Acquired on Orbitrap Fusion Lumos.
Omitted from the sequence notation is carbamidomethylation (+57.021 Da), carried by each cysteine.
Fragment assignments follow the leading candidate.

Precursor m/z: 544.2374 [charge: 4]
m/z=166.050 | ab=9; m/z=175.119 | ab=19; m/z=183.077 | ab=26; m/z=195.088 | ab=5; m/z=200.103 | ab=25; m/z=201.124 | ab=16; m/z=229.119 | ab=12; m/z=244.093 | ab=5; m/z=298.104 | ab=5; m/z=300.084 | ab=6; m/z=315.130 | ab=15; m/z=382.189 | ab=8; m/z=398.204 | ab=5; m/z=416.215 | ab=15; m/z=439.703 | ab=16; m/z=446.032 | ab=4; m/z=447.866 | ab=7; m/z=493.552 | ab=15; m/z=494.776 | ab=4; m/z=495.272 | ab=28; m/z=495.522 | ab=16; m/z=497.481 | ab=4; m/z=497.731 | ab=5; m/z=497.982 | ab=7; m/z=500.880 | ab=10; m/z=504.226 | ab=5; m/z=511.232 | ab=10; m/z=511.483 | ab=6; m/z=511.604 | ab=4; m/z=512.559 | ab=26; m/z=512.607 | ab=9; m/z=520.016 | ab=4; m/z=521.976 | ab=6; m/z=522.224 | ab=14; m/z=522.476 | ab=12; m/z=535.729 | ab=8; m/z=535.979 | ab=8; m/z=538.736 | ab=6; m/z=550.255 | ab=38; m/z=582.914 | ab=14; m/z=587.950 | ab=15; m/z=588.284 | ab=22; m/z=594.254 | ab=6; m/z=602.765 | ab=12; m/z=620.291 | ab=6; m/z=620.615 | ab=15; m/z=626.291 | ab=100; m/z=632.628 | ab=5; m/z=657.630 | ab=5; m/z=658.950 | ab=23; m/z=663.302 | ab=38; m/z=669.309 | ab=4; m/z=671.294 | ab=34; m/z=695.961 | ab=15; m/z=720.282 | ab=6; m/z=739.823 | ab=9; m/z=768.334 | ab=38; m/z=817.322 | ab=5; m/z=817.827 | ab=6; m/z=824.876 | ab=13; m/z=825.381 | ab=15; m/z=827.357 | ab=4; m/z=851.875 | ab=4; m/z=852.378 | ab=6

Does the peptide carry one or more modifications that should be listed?
Yes, specifically phosphorylation on S10.

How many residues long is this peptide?
Residues: 18.

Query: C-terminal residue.
That is arginine (R).

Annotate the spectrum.
y_1 +R = 175.12, y_6²⁺ = 382.19, y_7²⁺ +D = 439.70, y_8²⁺ +E = 504.23, y_11²⁺ +HQS(ph) = 720.28, y_13²⁺ +GH = 817.32, y_14³⁺ +I = 582.91, y_16³⁺ +DI = 658.95, b_2 +AQ = 200.10, b_3 +D = 315.13, y_9-H3PO4²⁺ = 538.74, y_10-H3PO4²⁺ = 602.77, y_11-H3PO4²⁺ = 671.29, y_12-H3PO4²⁺ = 739.82, y_13-H3PO4²⁺ = 768.33, y_14-H3PO4²⁺ = 824.88, b_2-NH3 = 183.08, b_3-NH3 = 298.10, y_13²⁺ isotope = 817.83, y_14-H3PO4²⁺ isotope = 825.38

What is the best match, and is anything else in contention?
AQDIIGHHQS(ph)EDRETSDR (0.98)

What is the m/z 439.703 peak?
Ion y_7²⁺ is the peak at m/z 439.703: the last 7 residues (DRETSDR), charge 2+.

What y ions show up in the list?
y1, y6, y7, y8, y11, y13, y14 and y16.

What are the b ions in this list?
b2 and b3.